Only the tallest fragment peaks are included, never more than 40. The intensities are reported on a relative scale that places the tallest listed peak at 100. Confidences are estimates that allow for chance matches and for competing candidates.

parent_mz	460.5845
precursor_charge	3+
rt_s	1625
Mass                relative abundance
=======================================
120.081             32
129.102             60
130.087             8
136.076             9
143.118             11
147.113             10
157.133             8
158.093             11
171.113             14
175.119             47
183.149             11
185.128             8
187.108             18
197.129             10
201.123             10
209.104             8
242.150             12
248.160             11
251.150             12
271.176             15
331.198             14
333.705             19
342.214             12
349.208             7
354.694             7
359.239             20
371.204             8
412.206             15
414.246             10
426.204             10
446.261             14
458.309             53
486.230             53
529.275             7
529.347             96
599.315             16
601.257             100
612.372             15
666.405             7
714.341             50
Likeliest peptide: DVRDDLHAVALR
Chance of being right: 99%
PTMs: none; Chemical formula: C58H98N20O19; Calculated monoisotopic mass: 1378.7317 Da; Explained intensity: 69%; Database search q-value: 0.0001; Precursor neutral mass: 1378.732 Da; Peptide ends: one end was not made by the enzyme; Residues whose order the peaks leave open: D1-R3, A10-L11
Fragment assignments: 143.118 internal AV-CO | 157.133 internal AL-CO | 158.093 y1-NH3 | 171.113 internal AV | 175.119 y1 | 185.128 internal AL | 187.108 a2 | 209.104 internal HA | 242.150 internal AVA | 251.150 internal LH | 271.176 y2-NH3 | 333.705 y6 2+ | 342.214 y3-NH3 | 359.239 y3 | 371.204 b3 | 426.204 b7 2+ | 458.309 y4 | 486.230 b4 | 529.347 y5 | 601.257 b5 | 666.405 y6 | 714.341 b6

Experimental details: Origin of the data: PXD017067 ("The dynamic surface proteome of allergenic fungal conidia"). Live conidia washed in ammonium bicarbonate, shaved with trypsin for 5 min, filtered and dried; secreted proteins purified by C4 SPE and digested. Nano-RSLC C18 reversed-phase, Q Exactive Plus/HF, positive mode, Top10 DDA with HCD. The peptides come from proteins digested with trypsin.